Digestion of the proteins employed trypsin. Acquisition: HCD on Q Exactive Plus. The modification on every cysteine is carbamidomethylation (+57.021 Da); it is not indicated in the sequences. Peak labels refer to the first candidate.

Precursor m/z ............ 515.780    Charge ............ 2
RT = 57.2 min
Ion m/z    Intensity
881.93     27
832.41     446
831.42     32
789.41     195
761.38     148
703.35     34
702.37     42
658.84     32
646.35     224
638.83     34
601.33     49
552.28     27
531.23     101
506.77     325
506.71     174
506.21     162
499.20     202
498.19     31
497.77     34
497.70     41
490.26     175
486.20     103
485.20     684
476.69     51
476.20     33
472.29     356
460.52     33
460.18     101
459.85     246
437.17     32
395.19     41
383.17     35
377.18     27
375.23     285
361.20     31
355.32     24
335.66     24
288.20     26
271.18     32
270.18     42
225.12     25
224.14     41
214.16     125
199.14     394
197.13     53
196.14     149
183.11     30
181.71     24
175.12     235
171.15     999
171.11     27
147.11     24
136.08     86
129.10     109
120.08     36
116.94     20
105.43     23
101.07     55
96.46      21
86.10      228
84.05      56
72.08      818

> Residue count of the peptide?
9 residues.

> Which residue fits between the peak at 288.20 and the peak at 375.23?
Taking the difference yields 87.03, in agreement with serine (S), residue mass 87.03.

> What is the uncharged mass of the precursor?
It is 1029.545 Da, since (m/z − 1.00728) × 2 gives that value.

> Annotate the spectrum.
imm(E-H2O)	84.05
imm(L/I)	86.10
a1	101.07
y1	175.12
a2	214.16
b2-H2O	224.14
b2-NH3	225.12
y2-NH3	271.18
y2	288.20
y3	375.23
y4	472.29
p-H2O^2	506.77
y5	601.33
y6	702.37
y7	789.41

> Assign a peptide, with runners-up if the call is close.
QLSTEPSLR
ID confidence: very strong, 99%
Lower-ranked matches: none in contention

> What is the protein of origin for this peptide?
Uncharacterized protein YgiM (ygiM, P0ADU0, Escherichia coli), residues 84 to 92.